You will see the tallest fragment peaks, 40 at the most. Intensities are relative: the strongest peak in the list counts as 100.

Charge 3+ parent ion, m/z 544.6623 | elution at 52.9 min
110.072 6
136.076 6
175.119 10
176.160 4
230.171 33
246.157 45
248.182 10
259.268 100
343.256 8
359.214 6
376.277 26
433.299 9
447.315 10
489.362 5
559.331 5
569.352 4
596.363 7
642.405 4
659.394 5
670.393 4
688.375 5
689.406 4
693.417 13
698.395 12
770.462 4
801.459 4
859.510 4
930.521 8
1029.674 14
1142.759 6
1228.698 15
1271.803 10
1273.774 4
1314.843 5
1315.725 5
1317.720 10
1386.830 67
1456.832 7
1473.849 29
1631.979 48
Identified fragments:
175.119 → y1
230.171 → tag ion
246.157 → y2
359.214 → b1
559.331 → b3
1029.674 → b5
1142.759 → b6
1271.803 → b7
1273.774 → y9
1386.830 → b8
1631.979 → p
Peptide matches:
- [TMT6plex]-ELSLK[TMT6plex]LEDAR, 99%
Modifications: a TMT 6/10/11-plex tag on the N-terminus and a TMT 6/10/11-plex tag on K5
Molecular formula: C66[13C]8H128N16[15N]2O22
Mass error: -0.5 ppm
Backbone bonds with an ion: 7 of 9
Protein: Uncharacterized protein YyaL (yyaL, P37512)
Protein positions: 389-398
Protein's organism: Bacillus subtilis
Stretches of unproven order: L2-S3, L4-K5

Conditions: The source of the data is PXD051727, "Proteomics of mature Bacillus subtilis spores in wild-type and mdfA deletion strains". Derived from Bacillus subtilis PY79. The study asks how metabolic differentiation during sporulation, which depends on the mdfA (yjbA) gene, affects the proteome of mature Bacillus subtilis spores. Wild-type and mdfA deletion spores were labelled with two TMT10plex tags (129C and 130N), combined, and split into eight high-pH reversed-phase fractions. Recorded for this sample: strain: PY79; material: mature spores; extract: high pH reversed-phase peptide fraction; fraction: 4. Protein digestion was performed with trypsin. Instrument | Orbitrap Fusion.